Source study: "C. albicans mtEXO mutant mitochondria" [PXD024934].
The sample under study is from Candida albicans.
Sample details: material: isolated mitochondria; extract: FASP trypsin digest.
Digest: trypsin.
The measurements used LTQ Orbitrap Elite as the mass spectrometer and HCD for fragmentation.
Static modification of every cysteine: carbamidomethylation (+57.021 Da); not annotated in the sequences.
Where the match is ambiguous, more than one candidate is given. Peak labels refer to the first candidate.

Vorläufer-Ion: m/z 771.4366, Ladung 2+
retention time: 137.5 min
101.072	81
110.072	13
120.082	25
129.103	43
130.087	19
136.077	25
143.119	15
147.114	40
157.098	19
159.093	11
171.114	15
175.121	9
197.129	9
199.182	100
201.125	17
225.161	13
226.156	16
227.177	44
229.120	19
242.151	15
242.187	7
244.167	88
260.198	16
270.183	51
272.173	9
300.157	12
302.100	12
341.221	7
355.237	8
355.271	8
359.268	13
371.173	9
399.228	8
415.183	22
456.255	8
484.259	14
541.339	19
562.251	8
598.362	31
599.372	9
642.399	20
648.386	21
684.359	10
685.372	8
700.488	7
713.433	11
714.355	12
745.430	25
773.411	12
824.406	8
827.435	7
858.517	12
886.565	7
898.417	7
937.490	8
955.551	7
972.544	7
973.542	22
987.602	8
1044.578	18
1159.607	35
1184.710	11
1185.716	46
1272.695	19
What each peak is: 147.11 = y(1); 244.17 = y(2); 541.34 = y(5); 598.36 = y(6); 745.43 = y(7); 858.52 = y(8); 973.54 = y(9); 1044.58 = y(10); 1159.61 = y(11); 1272.70 = y(12); 157.10 = b(2); 270.18 = b(3); 684.36 = b(7); 130.09 = y(1)-NH3; 226.16 = y(2)-H2O; 129.10 = a(2); 242.19 = a(3); 300.16 = int(LDA); 302.10 = int(DAD); 399.23 = int(GILD); 415.18 = int(LDAD); 120.08 = imm(F)
Proposed peptides:
1. VGILDADIFGPSIPK (99%)
Theoretical neutral mass: 1540.8501 Da; Share of listed intensity explained: 44%; Bonds covered: 11 of 14; Protein match: Iron-sulfur protein IND1 (CAALFM_C200810CA, Q5AD24); Residues the ladder does not order: V1-G2, P11-I13